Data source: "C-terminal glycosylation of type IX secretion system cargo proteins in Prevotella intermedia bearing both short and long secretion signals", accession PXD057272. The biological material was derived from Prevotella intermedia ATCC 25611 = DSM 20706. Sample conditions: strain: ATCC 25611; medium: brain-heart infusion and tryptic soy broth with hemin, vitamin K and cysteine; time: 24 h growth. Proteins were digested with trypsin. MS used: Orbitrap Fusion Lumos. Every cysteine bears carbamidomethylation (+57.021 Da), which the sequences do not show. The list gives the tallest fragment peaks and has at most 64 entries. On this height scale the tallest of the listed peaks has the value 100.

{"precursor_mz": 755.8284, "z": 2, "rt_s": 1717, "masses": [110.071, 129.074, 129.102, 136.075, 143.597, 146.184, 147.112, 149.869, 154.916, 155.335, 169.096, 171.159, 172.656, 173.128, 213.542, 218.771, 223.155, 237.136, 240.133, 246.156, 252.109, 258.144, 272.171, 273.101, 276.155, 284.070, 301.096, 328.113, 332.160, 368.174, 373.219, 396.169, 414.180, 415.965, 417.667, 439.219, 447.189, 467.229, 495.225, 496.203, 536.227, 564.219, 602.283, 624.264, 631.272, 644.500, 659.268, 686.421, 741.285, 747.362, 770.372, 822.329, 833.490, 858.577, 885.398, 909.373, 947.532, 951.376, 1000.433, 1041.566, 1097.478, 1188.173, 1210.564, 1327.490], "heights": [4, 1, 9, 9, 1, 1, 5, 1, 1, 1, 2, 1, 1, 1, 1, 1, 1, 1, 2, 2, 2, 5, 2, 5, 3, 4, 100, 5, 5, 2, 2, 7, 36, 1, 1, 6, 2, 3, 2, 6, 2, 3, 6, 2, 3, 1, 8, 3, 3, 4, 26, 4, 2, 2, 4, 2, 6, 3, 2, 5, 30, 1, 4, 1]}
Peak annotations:
147.112	y1
276.155	y2
439.219	y3
602.283	y4
770.372	y6
885.398	y7
1000.433	y8
1097.478	y9
1210.564	y10
301.096	b2
414.180	b3
741.285	b6
909.373	b8
129.102	y1-H2O
258.144	y2-H2O
396.169	b3-H2O
273.101	a2
169.096	int(PA)
328.113	int(PDD)
332.160	int(PAY)
447.189	int(DPAY)
495.225	int(PAYY)
496.203	int(PDDPA)
624.264	int(PAYYE)
659.268	int(PDDPAY)
110.071	immonium H
136.075	immonium Y
Proposed sequence: M[Dioxidation]HIPDDPAYYEK - high
PTMs: dioxidation on M1 | Monoisotopic mass: 1509.6446 Da | Precursor error: -1.6 ppm | Cleavages seen: 9 of 11 | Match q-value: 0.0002 | Residues whose order the peaks leave open: M1-H2, P7-A8